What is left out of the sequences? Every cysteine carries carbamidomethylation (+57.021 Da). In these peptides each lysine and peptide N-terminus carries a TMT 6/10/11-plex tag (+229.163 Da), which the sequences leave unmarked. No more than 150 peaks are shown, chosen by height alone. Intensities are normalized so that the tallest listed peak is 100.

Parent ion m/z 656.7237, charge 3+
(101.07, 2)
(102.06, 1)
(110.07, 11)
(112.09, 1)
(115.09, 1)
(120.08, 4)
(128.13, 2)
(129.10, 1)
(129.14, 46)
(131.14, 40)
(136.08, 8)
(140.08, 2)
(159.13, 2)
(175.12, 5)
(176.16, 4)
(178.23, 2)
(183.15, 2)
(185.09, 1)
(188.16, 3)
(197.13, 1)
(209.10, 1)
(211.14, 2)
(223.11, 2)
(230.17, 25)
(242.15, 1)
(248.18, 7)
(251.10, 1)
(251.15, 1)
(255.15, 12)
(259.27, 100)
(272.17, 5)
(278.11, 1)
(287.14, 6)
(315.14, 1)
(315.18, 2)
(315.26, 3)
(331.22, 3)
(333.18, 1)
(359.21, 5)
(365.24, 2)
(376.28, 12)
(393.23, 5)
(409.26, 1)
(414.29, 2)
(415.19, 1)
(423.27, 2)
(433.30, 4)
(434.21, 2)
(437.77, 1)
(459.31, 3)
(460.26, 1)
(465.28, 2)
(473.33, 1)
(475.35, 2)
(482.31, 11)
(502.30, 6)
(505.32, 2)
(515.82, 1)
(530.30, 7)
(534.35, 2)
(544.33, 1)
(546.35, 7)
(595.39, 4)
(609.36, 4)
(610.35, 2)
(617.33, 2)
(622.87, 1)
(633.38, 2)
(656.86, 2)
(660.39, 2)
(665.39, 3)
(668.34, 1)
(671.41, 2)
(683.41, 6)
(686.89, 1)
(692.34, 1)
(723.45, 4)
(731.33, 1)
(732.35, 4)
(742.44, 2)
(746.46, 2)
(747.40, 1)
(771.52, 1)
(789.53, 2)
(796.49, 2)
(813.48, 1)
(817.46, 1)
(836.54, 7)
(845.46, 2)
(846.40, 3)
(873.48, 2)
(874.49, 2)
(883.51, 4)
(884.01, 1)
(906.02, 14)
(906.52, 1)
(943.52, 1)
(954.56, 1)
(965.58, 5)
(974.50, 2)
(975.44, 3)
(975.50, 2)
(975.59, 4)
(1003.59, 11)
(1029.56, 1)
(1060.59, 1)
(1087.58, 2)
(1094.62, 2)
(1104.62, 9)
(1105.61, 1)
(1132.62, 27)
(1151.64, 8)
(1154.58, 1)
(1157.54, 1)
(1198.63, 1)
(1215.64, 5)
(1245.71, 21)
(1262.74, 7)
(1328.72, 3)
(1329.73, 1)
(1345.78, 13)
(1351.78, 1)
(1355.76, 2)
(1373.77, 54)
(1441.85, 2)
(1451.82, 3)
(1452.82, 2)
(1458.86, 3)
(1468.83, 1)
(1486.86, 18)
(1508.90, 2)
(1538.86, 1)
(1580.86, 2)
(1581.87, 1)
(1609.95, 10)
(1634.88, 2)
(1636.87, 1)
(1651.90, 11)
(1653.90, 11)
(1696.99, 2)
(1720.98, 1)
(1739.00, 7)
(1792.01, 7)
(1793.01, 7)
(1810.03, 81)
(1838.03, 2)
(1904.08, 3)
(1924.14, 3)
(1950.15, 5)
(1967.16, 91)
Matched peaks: 175.12 is y(1) +R; 272.17 is y(2) +P; 482.31 is y(4) +PL; 595.39 is y(5) +L; 723.45 is y(6) +Q; 836.54 is y(7) +L; 965.58 is y(8) +E; 1094.62 is y(9) +E; 1151.64 is y(10) +G; 1508.90 is y(11) +K; 1609.95 is y(12) +T; 359.21 is b(1) +E; 460.26 is b(2) +T; 409.26 is b(3)^2 +K; 437.77 is b(4)^2 +G; 1003.59 is b(5) +E; 502.30 is b(5)^2; 1132.62 is b(6) +E; 1245.71 is b(7) +L; 1373.77 is b(8) +Q; 1486.86 is b(9) +L; 1696.99 is b(11) +PL; 255.15 is y(2)-17; 465.28 is y(4)-17; 1355.76 is b(8)-18; 331.22 is a(1); 789.53 is a(3); 975.59 is a(5); 1345.78 is a(8); 1458.86 is a(9); 544.33 is int KGE; 101.07 is imm(Q); 102.06 is imm(E); 112.09 is imm(R-17); 230.17 is intact tag; 128.13 is tag reporter; 129.14 is tag reporter; 131.14 is tag reporter
ID: ETKGEELQLPLPR
How sure: 0.99
Mods: only the fixed ones
Formula: C82[13C]8H152N20[15N]2O26
Precursor error: +1.8 ppm
Explained intensity: 39%
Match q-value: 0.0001
Protein match: Aspartate--tRNA(Asp/Asn) ligase (aspS, O32038)
Residues: 264-276
Protein's organism: Bacillus subtilis
Stretches of unproven order: P10-L11
Likely also present: YHSNDEISYYNFLHSM(+15.99)K (4+, m/z 656.33): 376.28 is y(1); 530.30 is b(2); 610.35 is y(3); 617.33 is b(3); 747.40 is y(4); 846.40 is b(5); 975.44 is b(6)

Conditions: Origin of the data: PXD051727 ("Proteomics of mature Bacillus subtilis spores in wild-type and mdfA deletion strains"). The sample analysed here came from Bacillus subtilis PY79. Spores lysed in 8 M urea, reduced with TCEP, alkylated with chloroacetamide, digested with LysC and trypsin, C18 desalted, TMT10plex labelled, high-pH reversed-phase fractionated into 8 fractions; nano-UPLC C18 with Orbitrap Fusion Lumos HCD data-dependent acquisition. Digestion: trypsin.